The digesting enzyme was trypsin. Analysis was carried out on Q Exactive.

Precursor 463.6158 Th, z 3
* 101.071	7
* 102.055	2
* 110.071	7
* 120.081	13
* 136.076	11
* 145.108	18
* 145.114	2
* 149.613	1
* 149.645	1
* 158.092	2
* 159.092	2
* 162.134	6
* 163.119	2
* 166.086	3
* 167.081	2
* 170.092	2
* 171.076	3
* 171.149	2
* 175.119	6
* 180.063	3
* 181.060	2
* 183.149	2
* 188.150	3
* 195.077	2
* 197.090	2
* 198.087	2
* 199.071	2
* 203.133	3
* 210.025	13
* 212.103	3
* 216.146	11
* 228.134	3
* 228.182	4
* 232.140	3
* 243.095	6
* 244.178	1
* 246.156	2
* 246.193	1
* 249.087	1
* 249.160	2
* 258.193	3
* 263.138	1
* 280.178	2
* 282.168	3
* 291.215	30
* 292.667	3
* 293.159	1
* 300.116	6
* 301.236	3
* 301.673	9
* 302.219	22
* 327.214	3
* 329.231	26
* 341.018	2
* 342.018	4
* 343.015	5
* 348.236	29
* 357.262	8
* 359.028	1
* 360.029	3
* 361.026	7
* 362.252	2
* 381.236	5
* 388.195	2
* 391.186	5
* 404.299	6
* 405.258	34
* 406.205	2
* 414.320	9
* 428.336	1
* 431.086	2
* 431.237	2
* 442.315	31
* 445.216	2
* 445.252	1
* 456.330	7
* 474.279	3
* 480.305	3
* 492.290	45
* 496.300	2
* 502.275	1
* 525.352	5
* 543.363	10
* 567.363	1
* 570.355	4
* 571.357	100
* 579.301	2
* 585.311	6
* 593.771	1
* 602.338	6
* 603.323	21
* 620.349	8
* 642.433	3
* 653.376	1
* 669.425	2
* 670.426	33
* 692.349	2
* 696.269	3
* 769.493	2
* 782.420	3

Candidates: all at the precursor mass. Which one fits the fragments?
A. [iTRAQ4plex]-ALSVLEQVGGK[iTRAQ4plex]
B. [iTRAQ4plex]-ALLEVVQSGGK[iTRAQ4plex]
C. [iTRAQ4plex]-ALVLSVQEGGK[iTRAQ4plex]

Answer: B
Ion matches (b and y): 6 for A, 12 for B and 6 for C.

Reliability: very strong, 99%
Peak identities:
| m/z | ion |
|---|---|
| 101.07 | imm. Q |
| 102.06 | imm. E |
| 145.11 | tag ion |
| 188.15 | a1 |
| 203.13 | y3++ |
| 216.15 | b1 |
| 228.13 | internal VQ |
| 291.22 | y1 |
| 301.24 | a2 |
| 301.67 | y5-H2O++ |
| 329.23 | b2 |
| 348.24 | y2 |
| 405.26 | y3 |
| 414.32 | a3 |
| 442.32 | b3 |
| 474.28 | y4-H2O |
| 492.29 | y4 |
| 543.36 | a4 |
| 571.36 | b4 |
| 602.34 | y5-H2O |
| 603.32 | y5-NH3 |
| 620.35 | y5 |
| 642.43 | a5 |
| 670.43 | b5 |
| 769.49 | b6 |